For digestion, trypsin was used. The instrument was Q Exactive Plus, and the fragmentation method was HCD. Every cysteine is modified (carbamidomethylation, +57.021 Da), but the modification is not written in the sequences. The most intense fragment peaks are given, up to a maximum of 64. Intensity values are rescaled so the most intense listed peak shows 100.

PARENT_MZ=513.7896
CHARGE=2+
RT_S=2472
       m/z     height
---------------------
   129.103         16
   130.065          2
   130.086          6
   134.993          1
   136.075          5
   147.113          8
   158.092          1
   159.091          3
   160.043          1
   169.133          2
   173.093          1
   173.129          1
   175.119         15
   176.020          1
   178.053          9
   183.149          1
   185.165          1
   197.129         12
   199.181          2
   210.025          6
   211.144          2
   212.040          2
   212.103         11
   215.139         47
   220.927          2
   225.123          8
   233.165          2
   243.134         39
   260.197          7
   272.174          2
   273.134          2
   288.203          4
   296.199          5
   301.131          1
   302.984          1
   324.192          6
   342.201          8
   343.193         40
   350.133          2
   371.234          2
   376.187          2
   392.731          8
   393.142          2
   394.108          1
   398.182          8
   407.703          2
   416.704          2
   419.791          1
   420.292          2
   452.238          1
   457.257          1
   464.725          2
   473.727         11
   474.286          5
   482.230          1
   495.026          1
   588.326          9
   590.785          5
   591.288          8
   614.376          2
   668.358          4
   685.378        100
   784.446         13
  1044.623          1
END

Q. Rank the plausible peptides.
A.
  ELVPNWLR | near certain

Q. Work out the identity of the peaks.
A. 175.119 y1; 288.203 y2; 474.286 y3; 588.326 y4; 685.378 y5; 343.193 y5^2; 784.446 y6; 392.731 y6^2; 243.134 b2; 342.201 b3; 158.092 y1-17; 457.257 y3-17; 668.358 y5-17; 225.123 b2-18; 324.192 b3-18; 215.139 a2; 169.133 int(VP-28); 197.129 int(VP); 212.103 int(PN); 273.134 int(NW-28); 301.131 int(NW); 398.182 int(PNW); 159.091 imm. W

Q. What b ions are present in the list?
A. b2 and b3.

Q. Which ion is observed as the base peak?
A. Assignment for m/z 685.378: y5, i.e. the last 5 residues (PNWLR), charge 1+.

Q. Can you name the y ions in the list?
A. y1, y2, y3, y4, y5 and y6.

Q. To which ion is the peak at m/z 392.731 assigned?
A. The m/z 392.731 peak is y6^2, meaning the last 6 residues (VPNWLR), charge 2+.